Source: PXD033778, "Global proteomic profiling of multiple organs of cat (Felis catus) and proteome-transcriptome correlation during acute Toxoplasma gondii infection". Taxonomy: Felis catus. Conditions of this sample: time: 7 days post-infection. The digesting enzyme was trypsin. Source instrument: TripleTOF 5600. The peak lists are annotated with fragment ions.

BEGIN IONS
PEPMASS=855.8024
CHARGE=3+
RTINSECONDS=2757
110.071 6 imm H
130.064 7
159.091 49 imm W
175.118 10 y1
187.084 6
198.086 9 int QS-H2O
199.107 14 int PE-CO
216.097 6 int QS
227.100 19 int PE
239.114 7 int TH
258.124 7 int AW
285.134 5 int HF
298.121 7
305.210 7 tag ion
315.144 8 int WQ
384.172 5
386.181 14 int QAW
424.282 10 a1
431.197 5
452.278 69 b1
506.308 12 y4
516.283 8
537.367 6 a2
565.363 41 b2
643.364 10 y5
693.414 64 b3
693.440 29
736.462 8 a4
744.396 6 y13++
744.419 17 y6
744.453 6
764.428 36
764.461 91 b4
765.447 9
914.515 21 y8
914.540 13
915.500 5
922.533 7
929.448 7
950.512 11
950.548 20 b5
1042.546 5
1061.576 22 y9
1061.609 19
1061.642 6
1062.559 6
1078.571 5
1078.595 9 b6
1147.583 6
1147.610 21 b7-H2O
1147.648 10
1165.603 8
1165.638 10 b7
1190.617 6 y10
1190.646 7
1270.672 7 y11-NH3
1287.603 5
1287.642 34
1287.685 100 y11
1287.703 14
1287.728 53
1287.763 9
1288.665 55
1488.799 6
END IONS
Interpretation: [iTRAQ8plex]-FIQAWQSLPEFGITHFIAR
Estimated confidence: 99%
Not ruled out: nothing close
Elemental formula: C116[13C]7H181N30[15N]O29
Error: +0.3 ppm
Share of listed intensity explained: 63%
Bond coverage: 15 of 18
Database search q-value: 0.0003
Protein: PH domain-containing protein (FERMT2, A0ABI7WSG6)
Protein positions: 584-602
Taxon: Felis catus
Measured neutral mass: 2564.385 Da